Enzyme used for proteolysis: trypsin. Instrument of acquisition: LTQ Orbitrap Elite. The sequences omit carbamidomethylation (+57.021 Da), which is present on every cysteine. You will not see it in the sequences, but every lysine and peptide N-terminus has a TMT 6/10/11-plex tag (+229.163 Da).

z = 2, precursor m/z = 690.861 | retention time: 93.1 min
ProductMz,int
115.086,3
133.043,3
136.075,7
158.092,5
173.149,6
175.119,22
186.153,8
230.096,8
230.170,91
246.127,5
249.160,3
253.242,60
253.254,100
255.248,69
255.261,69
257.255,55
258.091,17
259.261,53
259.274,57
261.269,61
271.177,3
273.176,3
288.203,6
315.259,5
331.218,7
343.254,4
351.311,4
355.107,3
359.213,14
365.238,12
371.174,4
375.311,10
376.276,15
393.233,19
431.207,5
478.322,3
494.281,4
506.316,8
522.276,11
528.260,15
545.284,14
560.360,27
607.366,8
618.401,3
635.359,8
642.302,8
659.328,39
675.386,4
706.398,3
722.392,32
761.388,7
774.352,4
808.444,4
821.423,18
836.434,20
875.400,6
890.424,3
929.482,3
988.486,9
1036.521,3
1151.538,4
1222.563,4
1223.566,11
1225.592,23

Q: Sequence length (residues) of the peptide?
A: A total of 9 residues.

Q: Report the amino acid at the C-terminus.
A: Arginine, written R.

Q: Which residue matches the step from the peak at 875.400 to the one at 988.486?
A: The peaks are 113.086 apart, matching leucine or isoleucine (L/I) with residue mass 113.084.

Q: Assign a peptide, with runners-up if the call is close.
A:
#1 YITDNPCIR, firm, 99%

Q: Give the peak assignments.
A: {"immonium C(cam)": 133.043, "immonium Y": 136.075, "y1-NH3": 158.092, "y1": 175.119, "tag ion": 230.170, "y2-NH3": 271.177, "y2": 288.203, "a1": 365.238, "internal-PCI": 371.174, "b1": 393.233, "y3-NH3": 431.207, "a2": 478.322, "b2": 506.316, "y4-NH3": 528.260, "y4": 545.284, "b3": 607.366, "y5-NH3": 642.302, "y5": 659.328, "b4": 722.392, "y6": 774.352, "a5": 808.444, "b5": 836.434, "y7": 875.400, "y8": 988.486}
Likely co-fragmented peptide: EYLADPSK (2+, m/z 690.89): y1 376.276, b2 522.276, y3 560.360, b3 635.359, y4 675.386, b4 706.398, b5 821.423